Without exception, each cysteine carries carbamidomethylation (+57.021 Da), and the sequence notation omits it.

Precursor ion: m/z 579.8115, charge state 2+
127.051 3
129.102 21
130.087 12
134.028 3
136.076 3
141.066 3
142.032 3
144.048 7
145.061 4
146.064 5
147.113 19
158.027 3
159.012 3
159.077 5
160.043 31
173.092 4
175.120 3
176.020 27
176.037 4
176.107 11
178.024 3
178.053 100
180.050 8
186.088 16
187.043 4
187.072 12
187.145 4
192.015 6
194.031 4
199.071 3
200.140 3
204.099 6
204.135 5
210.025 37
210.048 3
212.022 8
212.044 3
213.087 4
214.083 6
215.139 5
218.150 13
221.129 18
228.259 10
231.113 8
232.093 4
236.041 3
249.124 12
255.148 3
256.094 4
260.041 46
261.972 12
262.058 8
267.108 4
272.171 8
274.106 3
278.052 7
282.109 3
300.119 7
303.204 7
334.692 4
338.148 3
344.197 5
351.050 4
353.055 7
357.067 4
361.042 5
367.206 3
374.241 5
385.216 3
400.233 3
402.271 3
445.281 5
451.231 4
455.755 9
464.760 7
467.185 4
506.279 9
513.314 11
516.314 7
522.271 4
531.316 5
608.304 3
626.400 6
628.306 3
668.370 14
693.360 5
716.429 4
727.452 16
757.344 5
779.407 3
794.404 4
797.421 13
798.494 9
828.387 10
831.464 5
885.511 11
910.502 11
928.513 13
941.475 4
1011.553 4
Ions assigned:
175.12,y1 +R
272.17,y2 +P
400.23,y3 +Q
513.31,y4 +L
626.40,y5 +L
727.45,y6 +T
798.49,y7 +A
885.51,y8 +S
145.06,b2 +GS
274.11,b3 +E
255.15,y2-NH3
127.05,b2-H2O
256.09,b3-H2O
Leading candidate: GSESATLLQPR, highly likely
Elemental formula: C48H83N15O18
Precursor error: +3.8 ppm
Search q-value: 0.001
Observed mass: 1157.608 Da
Order not shown by the fragments: G1-S2
Further peaks fit a co-eluting peptide: FTLEHEAIAK/2 at m/z 579.81, with y1 147.11, y2 218.15, b2 249.12, y4 402.27, y5 531.32, y7 797.42, b7 828.39, y8 910.50, b8 941.48, y9 1011.55

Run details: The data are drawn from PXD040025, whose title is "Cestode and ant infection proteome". The sample comes from Temnothorax nylanderi. Haemolymph in ammonium bicarbonate, reduced (DTT), alkylated (iodoacetamide), LysC/trypsin digested, C18 StageTip; nanoLC 50 cm C18, 90 min gradient, Orbitrap Exploris 480 Top20 DDA with HCD. Digestion: trypsin. The fragments were produced by HCD.